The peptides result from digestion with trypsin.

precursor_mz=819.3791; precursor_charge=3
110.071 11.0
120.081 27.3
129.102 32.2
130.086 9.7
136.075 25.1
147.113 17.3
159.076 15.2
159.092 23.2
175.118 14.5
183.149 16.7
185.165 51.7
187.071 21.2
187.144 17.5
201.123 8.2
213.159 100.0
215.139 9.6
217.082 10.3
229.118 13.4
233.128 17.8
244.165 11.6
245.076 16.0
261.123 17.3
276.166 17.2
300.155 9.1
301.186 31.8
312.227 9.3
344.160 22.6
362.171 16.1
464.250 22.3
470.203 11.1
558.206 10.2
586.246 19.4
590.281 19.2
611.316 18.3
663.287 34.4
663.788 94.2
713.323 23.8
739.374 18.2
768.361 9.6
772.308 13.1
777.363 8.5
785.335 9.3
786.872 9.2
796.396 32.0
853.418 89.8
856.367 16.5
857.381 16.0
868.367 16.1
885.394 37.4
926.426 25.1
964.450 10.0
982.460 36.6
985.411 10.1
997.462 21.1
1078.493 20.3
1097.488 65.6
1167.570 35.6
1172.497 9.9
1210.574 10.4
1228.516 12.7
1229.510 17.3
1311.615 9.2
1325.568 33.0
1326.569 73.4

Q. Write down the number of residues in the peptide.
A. 23 residues in total.

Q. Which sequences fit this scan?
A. DALDENNLPYTIDEGGGAFYGPK (prob. 0.99)

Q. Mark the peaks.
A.
ion	m/z
y1+	147.113
y2+	244.165
y3+	301.186
y4+	464.250
y5+	611.316
y7+	739.374
y8+	796.396
y9+	853.418
y11+	1097.488
y12+	1210.574
y13+	1311.615
b2+	187.071
b3+	300.155
b7+	772.308
b8+	885.394
y1-H2O+	129.102
y1-NH3+	130.086
y15-H2O++	777.363
b8-NH3+	868.367
a2+	159.076
internal-PYT-H2O	344.160
internal-PYT	362.171
internal-PYTID	590.281
Imm-F	120.081
Imm-Y	136.075

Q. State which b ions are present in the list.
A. b2, b3, b7 and b8.